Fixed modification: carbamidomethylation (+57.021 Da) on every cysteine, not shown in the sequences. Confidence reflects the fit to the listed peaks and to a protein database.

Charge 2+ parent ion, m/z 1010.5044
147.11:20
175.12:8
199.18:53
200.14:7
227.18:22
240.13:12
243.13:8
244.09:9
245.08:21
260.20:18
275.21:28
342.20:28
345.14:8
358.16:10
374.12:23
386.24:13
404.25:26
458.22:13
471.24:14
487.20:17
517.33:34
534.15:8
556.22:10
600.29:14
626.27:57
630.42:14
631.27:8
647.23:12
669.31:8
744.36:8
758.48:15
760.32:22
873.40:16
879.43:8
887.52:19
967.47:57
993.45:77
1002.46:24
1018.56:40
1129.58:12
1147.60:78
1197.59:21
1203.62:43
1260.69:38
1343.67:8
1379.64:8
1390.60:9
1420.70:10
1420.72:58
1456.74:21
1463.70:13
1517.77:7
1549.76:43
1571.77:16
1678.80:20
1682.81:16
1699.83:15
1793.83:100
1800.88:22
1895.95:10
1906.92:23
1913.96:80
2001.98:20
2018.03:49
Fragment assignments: [(147.11, "y1 +K"), (275.21, "y2 +K"), (404.25, "y3 +E"), (517.33, "y4 +I"), (630.42, "y5 +I"), (758.48, "y6 +Q"), (887.52, "y7 +E"), (1018.56, "y8 +M"), (1147.60, "y9 +E"), (1260.69, "y10 +I"), (1420.72, "y11 +C"), (1549.76, "y12 +E"), (1678.80, "y13 +E"), (1793.83, "y14 +D"), (1906.92, "y15 +I"), (227.18, "b2 +II"), (342.20, "b3 +D"), (471.24, "b4 +E"), (600.29, "b5 +E"), (760.32, "b6 +C"), (873.40, "b7 +I"), (1390.60, "b11"), (386.24, "y3-H2O"), (1129.58, "y9-H2O"), (199.18, "a2"), (243.13, "internal IE"), (245.08, "internal DE"), (358.16, "internal IDE"), (374.12, "internal DEE"), (487.20, "internal IDEE")]
Rank 1: IIDEECIEMEQIIEKK
Certainty: near certain, 99%
Modified residues: only the fixed ones
Formula: C86H146N20O31S2
Monoisotopic mass: 2018.9904 Da
Precursor error: +1.9 ppm
Species: Nematostella vectensis

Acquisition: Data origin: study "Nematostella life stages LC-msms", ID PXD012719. Organism: Nematostella vectensis. Cleaved with trypsin. Note that the instrument was Q Exactive. These are deconvoluted peaks, so an ion of higher charge, the precursor included, can appear at its 1+ m/z.